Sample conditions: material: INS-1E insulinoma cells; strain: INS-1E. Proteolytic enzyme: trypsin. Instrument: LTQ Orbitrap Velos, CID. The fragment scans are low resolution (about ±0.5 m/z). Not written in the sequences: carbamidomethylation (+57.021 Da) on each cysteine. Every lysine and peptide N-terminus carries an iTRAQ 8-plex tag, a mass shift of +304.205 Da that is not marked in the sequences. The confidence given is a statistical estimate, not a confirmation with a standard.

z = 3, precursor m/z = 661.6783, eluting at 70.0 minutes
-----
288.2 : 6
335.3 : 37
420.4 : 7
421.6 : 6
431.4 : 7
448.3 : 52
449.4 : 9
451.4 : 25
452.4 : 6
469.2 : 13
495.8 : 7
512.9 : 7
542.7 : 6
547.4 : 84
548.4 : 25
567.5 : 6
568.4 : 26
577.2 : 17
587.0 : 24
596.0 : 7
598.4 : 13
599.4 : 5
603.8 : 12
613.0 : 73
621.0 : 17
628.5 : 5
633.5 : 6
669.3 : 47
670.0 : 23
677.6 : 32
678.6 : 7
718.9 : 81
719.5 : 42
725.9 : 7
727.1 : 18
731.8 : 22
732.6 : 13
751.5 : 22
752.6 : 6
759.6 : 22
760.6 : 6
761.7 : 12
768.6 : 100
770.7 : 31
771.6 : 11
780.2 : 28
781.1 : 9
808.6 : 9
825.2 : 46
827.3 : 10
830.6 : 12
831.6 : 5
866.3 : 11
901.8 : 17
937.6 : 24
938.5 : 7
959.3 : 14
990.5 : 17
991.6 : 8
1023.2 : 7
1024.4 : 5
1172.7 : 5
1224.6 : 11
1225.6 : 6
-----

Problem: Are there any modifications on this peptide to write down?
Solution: Yes; oxidation on M2.

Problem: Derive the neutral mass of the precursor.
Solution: Result 1982.013 Da; calc: (m/z − 1.00728) × 3.

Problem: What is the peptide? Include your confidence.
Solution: DM(ox)ALGESEALVVLCR
ID confidence: 99%

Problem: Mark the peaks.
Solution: [(335.3, "y2"), (420.4, "b1"), (431.4, "y3-NH3"), (448.3, "y3"), (449.4, "y3 M+1"), (512.9, "b7++"), (547.4, "y4"), (548.4, "y4 M+1"), (567.5, "b2"), (568.4, "b8-H2O++"), (613.0, "b9++"), (628.5, "y5-H2O"), (669.3, "b10++"), (718.9, "b11++"), (751.5, "b4"), (752.6, "b4 M+1"), (759.6, "y6"), (760.6, "y6 M+1"), (768.6, "b12++"), (808.6, "b5"), (825.2, "b13++"), (830.6, "y7"), (831.6, "y7 M+1"), (937.6, "b6"), (938.5, "b6 M+1"), (1224.6, "b9"), (1225.6, "b9 M+1")]